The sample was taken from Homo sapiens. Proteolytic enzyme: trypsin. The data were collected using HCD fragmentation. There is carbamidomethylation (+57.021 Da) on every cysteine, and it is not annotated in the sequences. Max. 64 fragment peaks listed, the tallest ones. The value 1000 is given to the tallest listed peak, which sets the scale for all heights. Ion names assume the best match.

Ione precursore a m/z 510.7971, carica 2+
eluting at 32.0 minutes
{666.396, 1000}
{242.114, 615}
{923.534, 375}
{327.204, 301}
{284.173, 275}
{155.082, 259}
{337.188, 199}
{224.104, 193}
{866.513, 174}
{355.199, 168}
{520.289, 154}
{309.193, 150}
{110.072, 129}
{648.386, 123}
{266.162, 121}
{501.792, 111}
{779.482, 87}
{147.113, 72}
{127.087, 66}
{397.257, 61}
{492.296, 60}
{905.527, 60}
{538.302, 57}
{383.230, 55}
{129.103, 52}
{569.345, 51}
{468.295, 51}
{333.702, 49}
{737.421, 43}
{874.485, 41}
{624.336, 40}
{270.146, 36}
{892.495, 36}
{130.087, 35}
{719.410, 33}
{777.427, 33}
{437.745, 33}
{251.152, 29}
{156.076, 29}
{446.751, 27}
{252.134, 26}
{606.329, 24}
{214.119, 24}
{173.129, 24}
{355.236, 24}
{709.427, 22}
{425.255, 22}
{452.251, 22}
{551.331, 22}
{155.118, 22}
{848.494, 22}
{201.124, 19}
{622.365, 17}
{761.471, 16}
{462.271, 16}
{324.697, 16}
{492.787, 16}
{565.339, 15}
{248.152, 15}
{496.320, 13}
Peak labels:
147.113: y1
284.173: y2
397.257: y3
468.295: y4
569.345: y5
666.396: y6
333.702: y6^2
779.482: y7
866.513: y8
923.534: y9
462.271: y9^2
155.082: b2
242.114: b3
355.199: b4
452.251: b5
624.336: b7
737.421: b8
874.485: b9
437.745: b9^2
129.103: y1-H2O
130.087: y1-NH3
266.162: y2-H2O
551.331: y5-H2O
648.386: y6-H2O
324.697: y6-H2O^2
761.471: y7-H2O
848.494: y8-H2O
905.527: y9-H2O
224.104: b3-H2O
337.188: b4-H2O
606.329: b7-H2O
719.410: b8-H2O
127.087: a2
214.119: a3
327.204: a4
709.427: a8
501.792: precursor-H2O^2
173.129: int. SL-CO
201.124: int. SL
251.152: int. LH
252.134: int. PTA-H2O
270.146: int. PTA
383.230: int. LPTA
520.289: int. PTALH
110.072: immonium H
Call: PGSLPTALHK
Posterior probability: 0.99
Elemental formula: C46H77N13O13
From protein: Protein cramped-like (CRAMP1, Q96RY5)
Location: 717-726